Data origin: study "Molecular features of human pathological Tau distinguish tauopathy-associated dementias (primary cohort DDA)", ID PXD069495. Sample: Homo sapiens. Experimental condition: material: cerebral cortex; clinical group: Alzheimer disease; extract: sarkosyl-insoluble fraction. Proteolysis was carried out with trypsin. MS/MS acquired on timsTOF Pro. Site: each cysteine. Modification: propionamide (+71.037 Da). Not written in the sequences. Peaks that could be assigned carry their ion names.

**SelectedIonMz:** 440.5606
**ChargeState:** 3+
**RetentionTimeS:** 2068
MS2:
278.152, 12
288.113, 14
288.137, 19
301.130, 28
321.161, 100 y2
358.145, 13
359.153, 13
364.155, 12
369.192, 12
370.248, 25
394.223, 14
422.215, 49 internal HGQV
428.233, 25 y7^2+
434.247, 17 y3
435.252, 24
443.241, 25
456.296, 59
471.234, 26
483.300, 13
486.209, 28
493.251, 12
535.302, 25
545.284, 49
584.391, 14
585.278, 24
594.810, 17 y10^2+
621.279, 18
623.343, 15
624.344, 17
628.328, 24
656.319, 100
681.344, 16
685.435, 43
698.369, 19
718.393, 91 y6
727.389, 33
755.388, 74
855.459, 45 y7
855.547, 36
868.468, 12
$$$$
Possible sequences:
- MGLYHGQVLCK | very strong, 99%
PTMs: only the fixed ones
Formula: C58H94N16O15S2
Calculated mass: 1318.6526 Da
Backbone bonds with an ion: 5 of 10
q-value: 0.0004
Protein match: Trifunctional enzyme subunit alpha, mitochondrial (HADHA, P40939)
Residues: 340-350
Species: Homo sapiens
Measured neutral mass: 1318.660 Da
Cleavage: one end was not made by the enzyme